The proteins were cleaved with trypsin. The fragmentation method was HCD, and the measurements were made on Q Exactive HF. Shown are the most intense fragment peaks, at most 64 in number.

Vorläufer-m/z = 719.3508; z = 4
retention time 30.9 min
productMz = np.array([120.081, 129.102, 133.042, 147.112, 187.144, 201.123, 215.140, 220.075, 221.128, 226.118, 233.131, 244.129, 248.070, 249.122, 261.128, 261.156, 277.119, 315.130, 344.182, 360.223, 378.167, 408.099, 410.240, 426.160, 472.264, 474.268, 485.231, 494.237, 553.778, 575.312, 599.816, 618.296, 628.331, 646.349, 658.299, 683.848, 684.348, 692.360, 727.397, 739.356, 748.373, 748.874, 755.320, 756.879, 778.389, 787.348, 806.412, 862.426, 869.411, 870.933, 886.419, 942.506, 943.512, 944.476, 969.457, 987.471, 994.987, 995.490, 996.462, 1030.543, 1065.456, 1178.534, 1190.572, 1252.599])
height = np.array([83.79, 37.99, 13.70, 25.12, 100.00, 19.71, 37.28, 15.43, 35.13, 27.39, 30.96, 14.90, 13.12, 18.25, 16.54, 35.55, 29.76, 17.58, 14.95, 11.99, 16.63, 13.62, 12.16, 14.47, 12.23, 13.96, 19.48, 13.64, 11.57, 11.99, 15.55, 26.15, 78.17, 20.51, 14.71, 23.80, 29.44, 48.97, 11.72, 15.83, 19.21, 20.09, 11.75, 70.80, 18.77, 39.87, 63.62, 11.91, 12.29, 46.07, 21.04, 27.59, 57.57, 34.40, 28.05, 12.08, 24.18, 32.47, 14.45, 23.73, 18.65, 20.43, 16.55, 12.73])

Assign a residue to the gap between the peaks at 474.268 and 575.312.
The peaks are 101.044 apart, matching threonine (T) with residue mass 101.048.

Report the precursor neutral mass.
Neutral mass: 2873.374 Da; formula: (m/z − 1.00728) × 4.

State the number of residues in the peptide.
It has 26 residues.

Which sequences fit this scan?
TLEEGQEVTFEVEQGNRGPQATNVNK, probability 99%

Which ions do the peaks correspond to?
ion	m/z
imm. F	120.081
y1-18	129.102
y1	147.112
a2	187.144
VT internal	201.123
b2	215.140
TF-28 internal	221.128
PQ internal	226.118
y2-17	244.129
TF internal	249.122
y2	261.156
FE internal	277.119
EGQ internal	315.130
b3	344.182
y3	360.223
TFE internal	378.167
y4	474.268
y5	575.312
y11(2+)	599.816
y12(2+)	628.331
y6	646.349
b6	658.299
y13-17(2+)	683.848
y13-17(2+) M+1	684.348
y13(2+)	692.360
y14-17(2+)	748.373
y14-17(2+) M+1	748.874
y14(2+)	756.879
b7	787.348
y15(2+)	806.412
y16-17(2+)	862.426
y16(2+)	870.933
b8	886.419
y17(2+)	944.476
b9-18	969.457
b9	987.471
y18(2+)	994.987
y18(2+) M+1	995.490